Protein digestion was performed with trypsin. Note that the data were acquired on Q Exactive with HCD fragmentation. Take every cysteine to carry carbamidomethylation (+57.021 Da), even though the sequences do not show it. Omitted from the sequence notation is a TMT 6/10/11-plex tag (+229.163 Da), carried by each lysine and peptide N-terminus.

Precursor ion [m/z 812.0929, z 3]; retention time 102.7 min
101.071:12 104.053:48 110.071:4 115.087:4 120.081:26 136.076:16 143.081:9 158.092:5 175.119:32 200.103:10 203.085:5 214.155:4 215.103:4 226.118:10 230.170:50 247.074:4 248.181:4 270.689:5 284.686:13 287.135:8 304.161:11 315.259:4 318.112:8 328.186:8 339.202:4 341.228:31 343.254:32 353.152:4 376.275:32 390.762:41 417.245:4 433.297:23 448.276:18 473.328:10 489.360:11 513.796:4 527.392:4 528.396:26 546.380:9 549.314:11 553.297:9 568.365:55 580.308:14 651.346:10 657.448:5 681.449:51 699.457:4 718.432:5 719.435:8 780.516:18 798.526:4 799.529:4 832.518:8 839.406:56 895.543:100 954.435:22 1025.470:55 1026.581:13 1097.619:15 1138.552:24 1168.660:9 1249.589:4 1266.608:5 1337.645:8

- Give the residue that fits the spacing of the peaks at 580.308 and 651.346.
  The gap amounts to 71.038; the matching residue is alanine (A) at residue mass 71.037.

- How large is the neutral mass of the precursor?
  2433.257 Da, obtained as 3 × (m/z − 1.00728).

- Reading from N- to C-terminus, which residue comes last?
  Arginine, i.e. R.

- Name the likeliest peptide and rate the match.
  LPQLVDMAAQIADGMAYIER - very high, 99%

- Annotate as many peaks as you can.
  y(1) 175.12, y(2) 304.16, y(3) 417.25, y(4) 580.31, y(5) 651.35, y(7) 839.41, y(8) 954.44, y(9) 1025.47, y(10) 1138.55, y(11) 1266.61, y(12) 1337.65, b(1) 343.25, b(3) 568.37, b(4) 681.45, b(5) 780.52, b(6) 895.54, b(7) 1026.58, b(8) 1097.62, b(9) 1168.66, y(1)-17 158.09, y(2)-17 287.14, y(11)-17 1249.59, a(1) 315.26, internal AA-28 115.09, internal AA 143.08, internal AQ 200.10, internal MA 203.09, internal VD 215.10, internal PQ 226.12, internal DM 247.07, internal DMA 318.11, internal LVD 328.19, internal PQL 339.20, internal PQLVD 553.30, imm Q 101.07, imm M 104.05, imm Y 136.08, intact tag 230.17

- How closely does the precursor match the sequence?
  The computed m/z is 812.0939; the error is therefore -1.2 ppm.